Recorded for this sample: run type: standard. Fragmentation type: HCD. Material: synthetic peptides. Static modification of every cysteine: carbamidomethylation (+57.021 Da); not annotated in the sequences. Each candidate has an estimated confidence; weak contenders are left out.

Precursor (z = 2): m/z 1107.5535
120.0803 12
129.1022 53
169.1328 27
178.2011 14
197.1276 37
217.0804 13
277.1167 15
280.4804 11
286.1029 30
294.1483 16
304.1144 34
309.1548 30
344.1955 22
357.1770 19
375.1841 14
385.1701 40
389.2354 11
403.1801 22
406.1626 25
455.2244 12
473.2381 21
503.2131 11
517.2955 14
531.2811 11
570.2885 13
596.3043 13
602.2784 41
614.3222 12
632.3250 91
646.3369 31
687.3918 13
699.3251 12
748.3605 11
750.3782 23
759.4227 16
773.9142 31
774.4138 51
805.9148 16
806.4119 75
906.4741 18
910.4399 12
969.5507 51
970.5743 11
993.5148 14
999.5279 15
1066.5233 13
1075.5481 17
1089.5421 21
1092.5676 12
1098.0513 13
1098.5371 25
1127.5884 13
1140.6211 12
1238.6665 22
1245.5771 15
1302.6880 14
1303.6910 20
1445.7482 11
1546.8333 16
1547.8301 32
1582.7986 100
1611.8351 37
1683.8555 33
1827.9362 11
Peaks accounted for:
* 389.2354 = y3 +LEK
* 517.2955 = y4 +Q
* 646.3369 = y5 +E
* 759.4227 = y6 +L
* 969.5507 = y8 +PL
* 1140.6211 = y10 +GN
* 1582.7986 = y14
* 1683.8555 = y15 +T
* 906.4741 = y16²⁺ +K
* 999.5279 = y18²⁺ +SV
* 217.0804 = b2 +TD
* 304.1144 = b3 +S
* 403.1801 = b4 +V
* 531.2811 = b5 +K
* 632.3250 = b6 +T
* 1245.5771 = b12
* 129.1022 = y1-H2O
* 286.1029 = b3-H2O
* 385.1701 = b4-H2O
* 614.3222 = b6-H2O
* 375.1841 = a4
* 1098.5371 = p-H2O²⁺
Top hit: TDSVKTPESEGNPLLEQLEK
Reliability: fairly high, 90%
Runners-up: none in contention
Mods: none
Measured neutral mass: 2213.092 Da
Order not fixed by the main ion series: T1-D2, P7-E10, G11-N12, P13-L14, L18-K20